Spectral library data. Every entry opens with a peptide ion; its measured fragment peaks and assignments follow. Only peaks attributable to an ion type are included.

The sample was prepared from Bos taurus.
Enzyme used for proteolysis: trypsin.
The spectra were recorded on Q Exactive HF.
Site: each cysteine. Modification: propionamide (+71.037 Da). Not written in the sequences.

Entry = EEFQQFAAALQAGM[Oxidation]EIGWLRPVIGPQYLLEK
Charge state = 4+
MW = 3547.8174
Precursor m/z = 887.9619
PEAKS
* MZ 257.125 INT 1054 "int QQ"
* MZ 258.146 INT 1236 "y2-H2O"
* MZ 259.092 INT 1910 "b2"
* MZ 313.187 INT 1448 "int ALQ"
* MZ 334.106 INT 1165 "int GM[Oxidation]E"
* MZ 384.225 INT 810 "int AALQ"
* MZ 388.149 INT 1632 "b3-H2O"
* MZ 389.239 INT 2299 "y3"
* MZ 404.194 INT 1530 "int FQQ"
* MZ 502.326 INT 1298 "y4"
* MZ 513.294 INT 931 "int GWLR"
* MZ 516.208 INT 1326 "b4-H2O"
* MZ 534.221 INT 875 "b4"
* MZ 644.266 INT 2397 "b5-H2O"
* MZ 662.277 INT 2158 "b5"
* MZ 665.389 INT 935 "y5"
* MZ 706.917 INT 1385 "y12++"
* MZ 763.462 INT 1743 "y13++"
* MZ 791.333 INT 2822 "b6-H2O"
* MZ 809.342 INT 1655 "b6"
* MZ 856.499 INT 2523 "y14++"
* MZ 862.370 INT 2044 "b7-H2O"
* MZ 880.378 INT 2381 "b7"
* MZ 885.008 INT 10000 "y15++"
* MZ 890.513 INT 833 "y7"
* MZ 933.399 INT 1921 "b8-H2O"
* MZ 941.553 INT 4824 "y16++"
* MZ 947.519 INT 2620 "y8"
* MZ 951.417 INT 3641 "b8"
* MZ 1004.449 INT 1604 "b9-H2O"
* MZ 1005.437 INT 1486 "b9-NH3"
* MZ 1006.072 INT 3741 "y17++"
* MZ 1022.458 INT 7026 "b9"
* MZ 1047.592 INT 1020 "y18-CH4SO++"
* MZ 1060.610 INT 1255 "y9"
* MZ 1076.103 INT 5529 "y19-CH4SO++"
* MZ 1079.595 INT 1951 "y18++"
* MZ 1108.105 INT 8990 "y19++"
* MZ 1111.625 INT 5061 "y20-CH4SO++"
* MZ 1135.547 INT 1624 "b10"
* MZ 1143.627 INT 8680 "y20++"
* MZ 1175.659 INT 1350 "y21-CH4SO++"
* MZ 1199.144 INT 3169 "y21-NH3++"
* MZ 1207.657 INT 3034 "y21++"
* MZ 1256.723 INT 3085 "y11"
* MZ 1264.203 INT 987 "y22++"
//
ID confidence: 99%

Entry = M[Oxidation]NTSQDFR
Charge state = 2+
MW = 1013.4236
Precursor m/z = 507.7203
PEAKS
* MZ 74.061 INT 2224 "immonium T"
* MZ 84.045 INT 2835 "immonium Q-NH3"
* MZ 87.055 INT 1841 "immonium N"
* MZ 101.071 INT 2100 "immonium Q"
* MZ 120.080 INT 1892 "immonium F"
* MZ 175.119 INT 3702 "y1"
* MZ 198.086 INT 2132 "b2-CH4SO"
* MZ 262.086 INT 4090 "b2"
* MZ 322.187 INT 10000 "y2"
* MZ 652.301 INT 3872 "y5"
* MZ 753.348 INT 3875 "y6"
//
ID confidence: 99%